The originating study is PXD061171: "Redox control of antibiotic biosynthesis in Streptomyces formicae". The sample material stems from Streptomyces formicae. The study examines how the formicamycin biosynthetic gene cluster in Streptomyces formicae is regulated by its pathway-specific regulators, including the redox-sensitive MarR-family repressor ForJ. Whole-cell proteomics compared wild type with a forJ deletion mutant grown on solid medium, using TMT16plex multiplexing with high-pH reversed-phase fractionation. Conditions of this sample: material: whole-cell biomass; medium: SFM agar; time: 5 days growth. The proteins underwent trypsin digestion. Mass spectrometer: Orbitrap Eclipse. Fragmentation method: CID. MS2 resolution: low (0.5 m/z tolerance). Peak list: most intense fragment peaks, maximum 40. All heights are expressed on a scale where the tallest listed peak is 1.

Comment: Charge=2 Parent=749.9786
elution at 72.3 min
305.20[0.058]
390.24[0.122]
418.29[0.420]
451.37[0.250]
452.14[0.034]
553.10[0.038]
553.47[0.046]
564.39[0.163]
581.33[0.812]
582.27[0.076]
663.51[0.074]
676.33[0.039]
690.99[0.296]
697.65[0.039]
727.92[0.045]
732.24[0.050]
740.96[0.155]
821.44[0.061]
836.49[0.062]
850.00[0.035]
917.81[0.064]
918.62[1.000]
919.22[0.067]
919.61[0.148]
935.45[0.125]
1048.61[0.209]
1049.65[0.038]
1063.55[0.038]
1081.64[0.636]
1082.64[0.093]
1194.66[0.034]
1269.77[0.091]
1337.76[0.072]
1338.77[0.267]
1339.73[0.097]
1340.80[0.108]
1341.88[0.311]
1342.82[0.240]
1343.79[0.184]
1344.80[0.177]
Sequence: (tmtpro)-LYPGTVIK(tmtpro) [99%]
Mods: a TMTpro tag on the N-terminus and a TMTpro tag on K8
Matched intensity: 64%
Bonds covered: 6 of 7
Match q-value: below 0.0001
Species: Streptomyces formicae
Order not shown by the fragments: G4-T5
Explained peaks: 451.37: y1, 564.39: y2, 663.51: y3, 821.44: y5, 918.62: y6, 1081.64: y7, 418.29: b1, 581.33: b2, 836.49: b5, 935.45: b6, 1048.61: b7, 1063.55: y7-H2O, 390.24: a1, 553.47: a2, 740.96: prec-H2O^2+, 582.27: b2 13C, 1049.65: b7 13C, 1082.64: y7 13C